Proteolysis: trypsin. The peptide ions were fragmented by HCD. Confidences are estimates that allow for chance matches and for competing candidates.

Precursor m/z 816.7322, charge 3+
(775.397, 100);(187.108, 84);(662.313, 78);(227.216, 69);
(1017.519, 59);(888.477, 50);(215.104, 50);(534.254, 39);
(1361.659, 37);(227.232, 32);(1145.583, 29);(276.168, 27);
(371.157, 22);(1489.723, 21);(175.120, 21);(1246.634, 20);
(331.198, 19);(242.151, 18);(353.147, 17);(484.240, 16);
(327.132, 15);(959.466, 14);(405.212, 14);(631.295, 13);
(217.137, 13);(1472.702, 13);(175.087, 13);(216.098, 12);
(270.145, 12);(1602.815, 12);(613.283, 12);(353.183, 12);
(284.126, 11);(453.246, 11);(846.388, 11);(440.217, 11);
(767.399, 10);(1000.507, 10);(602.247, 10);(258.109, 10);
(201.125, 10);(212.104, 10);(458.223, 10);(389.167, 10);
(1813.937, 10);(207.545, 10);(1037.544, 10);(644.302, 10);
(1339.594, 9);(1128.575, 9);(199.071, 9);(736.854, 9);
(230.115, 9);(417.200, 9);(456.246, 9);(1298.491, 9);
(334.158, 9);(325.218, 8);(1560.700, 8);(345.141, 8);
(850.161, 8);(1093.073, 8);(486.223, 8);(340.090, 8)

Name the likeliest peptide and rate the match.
{"DVSSLESQLQDTQELLQEETR": "99%"}

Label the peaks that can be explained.
775.397 [y6]; 187.108 [a2]; 662.313 [y5]; 1017.519 [y8]; 888.477 [y7]; 215.104 [b2]; 534.254 [y4]; 1361.659 [y11]; 1145.583 [y9]; 276.168 [y2]; 371.157 [b4-18]; 1489.723 [y12]; 175.120 [y1]; 1246.634 [y10]; 242.151 [internal-QL]; 484.240 [b5-18]; 327.132 [internal-ESQ-18]; 959.466 [b9]; 405.212 [y3]; 631.295 [b6]; 1472.702 [y12-17]; 216.098 [internal-SQ]; 1602.815 [y13]; 613.283 [b6-18]; 284.126 [b3-18]; 846.388 [b8]; 1000.507 [y8-17]; 258.109 [internal-QE]; 201.125 [internal-SL]; 212.104 [internal-TQ-18]; 458.223 [internal-LESQ]; 389.167 [b4]; 644.302 [y5-18]; 736.854 [y12-17^2]; 230.115 [internal-TQ]; 417.200 [internal-SSLE]; 1560.700 [b14]; 345.141 [internal-ESQ]

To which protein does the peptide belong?
Myosin-10 isoform X1 (myh10, A0A8M3BA62), residues 1350 to 1370.

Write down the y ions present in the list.
y1, y2, y3, y4, y5, y6, y7, y8, y9, y10, y11, y12 and y13.

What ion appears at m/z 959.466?
The peak at m/z 959.466 is the ion b9, which here means the first 9 residues (DVSSLESQL), charge 1+.

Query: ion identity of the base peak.
The peak at m/z 775.397 is assigned to y6, which represents the last 6 residues (LQEETR), charge 1+.